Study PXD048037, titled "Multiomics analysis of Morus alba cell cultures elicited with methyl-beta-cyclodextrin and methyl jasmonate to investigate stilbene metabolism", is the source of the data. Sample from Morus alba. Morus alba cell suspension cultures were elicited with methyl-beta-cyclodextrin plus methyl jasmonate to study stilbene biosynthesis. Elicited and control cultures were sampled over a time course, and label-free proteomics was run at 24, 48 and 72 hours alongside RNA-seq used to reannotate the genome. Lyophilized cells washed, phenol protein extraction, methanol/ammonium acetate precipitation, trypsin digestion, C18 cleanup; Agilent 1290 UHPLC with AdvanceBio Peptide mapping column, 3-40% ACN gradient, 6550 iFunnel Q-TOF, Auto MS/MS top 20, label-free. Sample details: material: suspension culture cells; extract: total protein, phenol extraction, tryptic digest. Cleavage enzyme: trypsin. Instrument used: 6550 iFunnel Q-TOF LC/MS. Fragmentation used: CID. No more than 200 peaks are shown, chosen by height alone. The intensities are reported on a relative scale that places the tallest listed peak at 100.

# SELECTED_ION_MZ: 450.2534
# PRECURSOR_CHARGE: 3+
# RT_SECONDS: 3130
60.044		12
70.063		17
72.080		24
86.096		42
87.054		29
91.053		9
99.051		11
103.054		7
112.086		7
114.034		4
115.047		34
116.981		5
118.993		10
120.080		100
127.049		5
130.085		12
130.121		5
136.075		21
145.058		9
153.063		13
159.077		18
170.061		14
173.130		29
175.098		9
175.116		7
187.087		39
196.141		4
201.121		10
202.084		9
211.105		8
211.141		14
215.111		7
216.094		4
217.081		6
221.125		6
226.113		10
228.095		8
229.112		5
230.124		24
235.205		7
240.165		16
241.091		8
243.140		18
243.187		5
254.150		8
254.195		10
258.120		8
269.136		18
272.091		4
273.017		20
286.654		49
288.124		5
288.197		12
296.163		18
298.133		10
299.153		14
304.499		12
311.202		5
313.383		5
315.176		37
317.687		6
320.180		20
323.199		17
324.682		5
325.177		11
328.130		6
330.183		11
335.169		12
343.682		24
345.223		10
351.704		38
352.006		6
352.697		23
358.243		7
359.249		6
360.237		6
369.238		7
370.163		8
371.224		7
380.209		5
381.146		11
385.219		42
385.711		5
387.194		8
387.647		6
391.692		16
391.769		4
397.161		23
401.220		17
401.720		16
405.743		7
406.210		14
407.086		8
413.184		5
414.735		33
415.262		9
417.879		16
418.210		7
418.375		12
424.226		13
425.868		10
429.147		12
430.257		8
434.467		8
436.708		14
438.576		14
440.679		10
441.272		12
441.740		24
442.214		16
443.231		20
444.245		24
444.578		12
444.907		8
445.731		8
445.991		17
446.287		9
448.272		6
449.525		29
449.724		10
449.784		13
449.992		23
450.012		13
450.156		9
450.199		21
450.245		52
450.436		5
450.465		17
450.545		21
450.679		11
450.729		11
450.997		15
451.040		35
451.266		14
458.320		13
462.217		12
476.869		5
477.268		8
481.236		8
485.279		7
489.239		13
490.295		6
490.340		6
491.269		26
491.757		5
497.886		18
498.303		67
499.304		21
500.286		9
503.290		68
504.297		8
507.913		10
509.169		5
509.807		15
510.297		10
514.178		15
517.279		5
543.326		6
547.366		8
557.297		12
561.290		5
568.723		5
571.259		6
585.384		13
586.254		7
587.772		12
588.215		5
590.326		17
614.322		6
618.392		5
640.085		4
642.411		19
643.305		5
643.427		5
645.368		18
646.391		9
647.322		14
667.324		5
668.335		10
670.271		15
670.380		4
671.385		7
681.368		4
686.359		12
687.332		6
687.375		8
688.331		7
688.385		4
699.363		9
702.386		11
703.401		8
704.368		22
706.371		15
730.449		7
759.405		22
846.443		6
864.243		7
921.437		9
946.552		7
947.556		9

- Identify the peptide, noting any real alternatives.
  RLDLFGGSGSAIR
How sure: fairly confident

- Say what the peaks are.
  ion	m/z
y1	175.116
y2	288.197
y5	503.290
y6	590.326
y8	704.368
b3	385.219
b4	498.303
b5	645.368
b6	702.386
b6(2+)	351.704
b7	759.405
b7(2+)	380.209
b8	846.443
y5-18	485.279
y5-18(2+)	243.140
y7-18(2+)	315.176
y8-18	686.359
y8-17	687.332
y8-18(2+)	343.682
b9-18(2+)	443.231
parent-18(3+)	444.245
parent(3+)	450.245
internal-GGS	202.084
S immonium	60.044
L/I immonium	86.096
R-17 immonium	112.086
F immonium	120.080
parent-18(3+) M+1	444.578
b4 M+1	499.304
y5 M+1	504.297